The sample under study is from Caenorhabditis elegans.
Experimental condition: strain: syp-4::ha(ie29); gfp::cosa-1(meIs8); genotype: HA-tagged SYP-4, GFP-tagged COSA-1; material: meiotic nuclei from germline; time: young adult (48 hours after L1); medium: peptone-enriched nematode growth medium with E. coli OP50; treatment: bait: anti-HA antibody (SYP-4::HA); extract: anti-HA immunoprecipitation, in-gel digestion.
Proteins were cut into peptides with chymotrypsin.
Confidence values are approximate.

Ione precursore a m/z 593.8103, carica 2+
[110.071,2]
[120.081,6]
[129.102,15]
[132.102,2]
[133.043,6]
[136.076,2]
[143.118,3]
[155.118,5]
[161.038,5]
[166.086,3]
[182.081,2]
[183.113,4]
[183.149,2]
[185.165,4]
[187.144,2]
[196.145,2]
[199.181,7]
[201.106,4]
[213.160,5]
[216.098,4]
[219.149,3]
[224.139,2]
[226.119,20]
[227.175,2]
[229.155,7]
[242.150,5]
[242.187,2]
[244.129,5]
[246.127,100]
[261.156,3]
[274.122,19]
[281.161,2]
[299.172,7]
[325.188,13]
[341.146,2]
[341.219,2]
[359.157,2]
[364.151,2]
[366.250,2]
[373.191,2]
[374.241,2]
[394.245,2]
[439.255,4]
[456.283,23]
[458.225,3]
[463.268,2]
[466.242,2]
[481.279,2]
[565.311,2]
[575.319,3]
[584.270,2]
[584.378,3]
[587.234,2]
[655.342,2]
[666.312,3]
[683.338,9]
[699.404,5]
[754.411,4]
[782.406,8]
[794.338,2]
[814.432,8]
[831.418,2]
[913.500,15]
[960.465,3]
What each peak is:
132.102 y1 +L
456.283 y4 +PQV
584.378 y5 +K
699.404 y6 +D
814.432 y7 +D
913.500 y8 +V
274.122 b2 +C(cam)I
373.191 b3 +V
213.160 y2-H2O
341.219 y3-H2O
439.255 y4-NH3
133.043 a1
246.127 a2
226.119 int(PQ)
244.129 int(DK)
325.188 int(PQV)
359.157 int(DDK)
458.225 int(VDDK)
Candidate peptides:
#1 C(cam)IVDDKPQVL	high, 99%
Modified residues: carbamidomethylation on C1 | Chemical formula: C51H87N13O17S | Bonds covered: 6 of 9 | Protein's organism: Caenorhabditis elegans | Neutral mass: 1185.606 Da | Residues whose order the peaks leave open: C1-I2, P7-V9